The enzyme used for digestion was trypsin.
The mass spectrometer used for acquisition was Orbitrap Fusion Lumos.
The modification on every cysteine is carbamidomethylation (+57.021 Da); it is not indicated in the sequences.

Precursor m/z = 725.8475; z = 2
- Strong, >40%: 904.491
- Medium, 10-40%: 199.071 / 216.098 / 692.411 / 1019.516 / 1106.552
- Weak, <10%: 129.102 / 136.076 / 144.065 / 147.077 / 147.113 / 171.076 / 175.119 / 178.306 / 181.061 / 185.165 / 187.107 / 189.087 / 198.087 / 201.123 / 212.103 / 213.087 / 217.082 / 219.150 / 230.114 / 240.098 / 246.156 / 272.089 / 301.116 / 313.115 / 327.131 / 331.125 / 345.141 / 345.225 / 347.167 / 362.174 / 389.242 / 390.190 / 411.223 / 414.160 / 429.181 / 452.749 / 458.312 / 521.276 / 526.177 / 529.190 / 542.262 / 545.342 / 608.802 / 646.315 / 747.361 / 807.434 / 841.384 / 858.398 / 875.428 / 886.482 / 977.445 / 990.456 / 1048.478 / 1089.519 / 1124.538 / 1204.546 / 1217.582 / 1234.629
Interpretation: DTQSDPDFSIVAR (high, 99%)
Modifications: none
Chemical formula: C61H95N17O24
Calculated mass: 1449.6736 Da
Precursor mass error: +4.7 ppm
Share of listed intensity explained: 73%
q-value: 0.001
Precursor neutral mass: 1449.680 Da
Order not fixed by the main ion series: D1-T2
Fragment matches:
175.119,y1+
189.087,a2+
198.087,int. QS-H2O
199.071,b2-H2O+
201.123,int. SI
212.103,int. TQ-H2O
213.087,int. DP
216.098,int. QS
217.082,b2+
230.114,int. TQ
246.156,y2+
313.115,int. QSD-H2O
327.131,b3-H2O+
331.125,int. QSD
345.141,b3+
345.225,y3+
414.160,b4-H2O+
452.749,y8++
458.312,y4+
529.190,b5-H2O+
545.342,y5+
608.802,y11-H2O++
692.411,y6+
807.434,y7+
886.482,y8-H2O+
904.491,y8+
1019.516,y9+
1089.519,y10-NH3+
1106.552,y10+
1217.582,y11-NH3+